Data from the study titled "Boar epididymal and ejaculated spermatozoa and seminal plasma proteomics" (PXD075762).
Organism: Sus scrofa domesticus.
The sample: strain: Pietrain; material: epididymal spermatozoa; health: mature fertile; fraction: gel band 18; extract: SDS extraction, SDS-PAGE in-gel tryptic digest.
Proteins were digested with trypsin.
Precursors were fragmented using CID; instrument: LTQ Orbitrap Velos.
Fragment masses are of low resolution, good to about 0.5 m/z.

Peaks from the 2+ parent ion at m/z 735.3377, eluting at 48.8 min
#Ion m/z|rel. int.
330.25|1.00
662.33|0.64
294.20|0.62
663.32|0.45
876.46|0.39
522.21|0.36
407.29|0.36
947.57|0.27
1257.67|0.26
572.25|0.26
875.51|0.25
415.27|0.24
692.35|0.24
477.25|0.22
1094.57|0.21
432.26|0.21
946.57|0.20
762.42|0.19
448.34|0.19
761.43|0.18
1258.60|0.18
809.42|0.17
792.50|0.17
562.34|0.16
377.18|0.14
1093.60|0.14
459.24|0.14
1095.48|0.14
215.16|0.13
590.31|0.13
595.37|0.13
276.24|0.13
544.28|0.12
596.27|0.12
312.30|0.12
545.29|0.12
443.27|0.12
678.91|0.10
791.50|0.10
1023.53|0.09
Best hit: NVM[+31.9898]FANVDVDSAR, probable, 85%
Calculated monoisotopic mass: 1468.6616 Da | Matched intensity: 24% | Bonds covered: 6 of 12 | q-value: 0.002 | Protein: Thioredoxin domain-containing protein 8 (TXNDC8, A0A8D0J108) | Protein positions: 51-63 | Taxon: Sus scrofa | Stretches of unproven order: N1-M3, D8-V9, D10-R13
Peak labels: {"377.18": "b3", "448.34": "y4", "595.37": "b5", "662.33": "y6", "692.35": "b6-NH3", "761.43": "y7", "791.50": "b7-NH3", "875.51": "y8", "946.57": "y9", "1093.60": "y10"}